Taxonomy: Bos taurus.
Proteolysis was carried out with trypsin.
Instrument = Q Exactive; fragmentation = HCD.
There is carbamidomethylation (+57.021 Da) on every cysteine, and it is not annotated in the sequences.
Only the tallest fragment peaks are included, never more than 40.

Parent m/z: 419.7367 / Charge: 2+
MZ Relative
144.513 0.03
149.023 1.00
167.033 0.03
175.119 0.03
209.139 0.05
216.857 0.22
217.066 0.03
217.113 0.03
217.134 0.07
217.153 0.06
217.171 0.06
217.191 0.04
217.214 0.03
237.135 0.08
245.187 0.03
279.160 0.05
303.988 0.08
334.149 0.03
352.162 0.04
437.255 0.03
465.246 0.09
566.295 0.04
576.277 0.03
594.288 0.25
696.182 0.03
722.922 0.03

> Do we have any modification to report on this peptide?
No, none to report.

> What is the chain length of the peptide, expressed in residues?
Its length is 7 residues.

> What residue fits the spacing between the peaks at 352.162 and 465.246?
The gap is 113.084, which matches leucine or isoleucine (L/I), residue mass 113.084.

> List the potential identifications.
HVDLEIL - 0.99

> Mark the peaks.
y2 245.19, b2 237.14, b3 352.16, b4 465.25, b5 594.29, b3-H2O 334.15, b5-H2O 576.28, a2 209.14, a5 566.30

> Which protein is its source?
Proton-coupled zinc antiporter SLC30A9, mitochondrial (SLC30A9, F1MDV2), residues 560 to 566.

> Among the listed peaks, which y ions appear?
y2.

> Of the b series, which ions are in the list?
b2, b3, b4 and b5.